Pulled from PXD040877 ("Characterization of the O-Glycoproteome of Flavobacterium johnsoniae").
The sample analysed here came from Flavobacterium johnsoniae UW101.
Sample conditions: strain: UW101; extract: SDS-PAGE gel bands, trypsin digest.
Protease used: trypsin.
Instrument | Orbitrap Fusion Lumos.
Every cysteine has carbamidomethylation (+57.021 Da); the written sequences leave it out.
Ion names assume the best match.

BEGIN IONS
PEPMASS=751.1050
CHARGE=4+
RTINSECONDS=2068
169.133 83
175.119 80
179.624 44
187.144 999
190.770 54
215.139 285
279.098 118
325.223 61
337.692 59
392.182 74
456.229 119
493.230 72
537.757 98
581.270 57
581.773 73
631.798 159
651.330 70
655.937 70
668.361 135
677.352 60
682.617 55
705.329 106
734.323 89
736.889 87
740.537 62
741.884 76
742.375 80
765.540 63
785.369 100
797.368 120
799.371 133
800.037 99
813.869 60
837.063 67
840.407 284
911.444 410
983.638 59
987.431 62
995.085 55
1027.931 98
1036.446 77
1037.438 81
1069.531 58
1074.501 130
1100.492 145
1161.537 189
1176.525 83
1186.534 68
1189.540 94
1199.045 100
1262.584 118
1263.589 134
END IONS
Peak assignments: 175.119 -> y1, 668.361 -> y5, 840.407 -> y7, 911.444 -> y8, 456.229 -> y8²⁺, 1074.501 -> y9, 537.757 -> y9²⁺, 1161.537 -> y10, 581.270 -> y10²⁺, 1262.584 -> y11, 631.798 -> y11²⁺, 705.329 -> y12²⁺, 1036.446 -> y17²⁺, 1100.492 -> y18²⁺, 799.371 -> y20³⁺, 837.063 -> y21³⁺, 215.139 -> b2, 493.230 -> b4, 651.330 -> y5-NH3, 797.368 -> y13-H2O²⁺, 1027.931 -> y17-NH3²⁺, 1189.540 -> y20-H2O²⁺, 187.144 -> a2, 279.098 -> int. YD, 325.223 -> int. PVK, 392.182 -> int. LYD, 581.773 -> y10²⁺ iso1, 1263.589 -> y11 iso1
Match: TLYDIPVKDTEDW(ox)FTSYAGDNNHKR (prob. 0.65); alternatively none of these (prob. 0.35)